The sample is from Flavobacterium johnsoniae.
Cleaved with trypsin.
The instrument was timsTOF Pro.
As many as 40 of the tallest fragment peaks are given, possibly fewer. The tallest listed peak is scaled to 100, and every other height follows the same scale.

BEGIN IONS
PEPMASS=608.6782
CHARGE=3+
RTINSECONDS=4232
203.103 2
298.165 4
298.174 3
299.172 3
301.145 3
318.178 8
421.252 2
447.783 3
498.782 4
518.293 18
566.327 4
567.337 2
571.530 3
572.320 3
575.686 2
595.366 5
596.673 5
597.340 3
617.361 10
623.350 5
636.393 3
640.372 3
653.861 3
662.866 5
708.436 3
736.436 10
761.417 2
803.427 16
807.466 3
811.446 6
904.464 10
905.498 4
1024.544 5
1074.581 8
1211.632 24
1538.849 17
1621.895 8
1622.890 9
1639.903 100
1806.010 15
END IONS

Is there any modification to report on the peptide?
No modifications to list.

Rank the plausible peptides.
AITTILHGLTGEVTVNGK
Est. probability: 99%

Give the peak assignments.
y3 at 318.178; y5 at 518.293; y6 at 617.361; y8 at 803.427; y9 at 904.464; y11 at 1074.581; y12 at 1211.632; y13++ at 662.866; y15 at 1538.849; y16 at 1639.903; b8 at 807.466; b13++ at 653.861; y3-NH3 at 301.145; y15-NH3++ at 761.417; y16-H2O at 1621.895; y16-NH3 at 1622.890; y16-H2O++ at 811.446; internal TT at 203.103; internal ILHG at 421.252

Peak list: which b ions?
b8 and b13.

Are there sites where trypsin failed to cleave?
Missed sites: 0.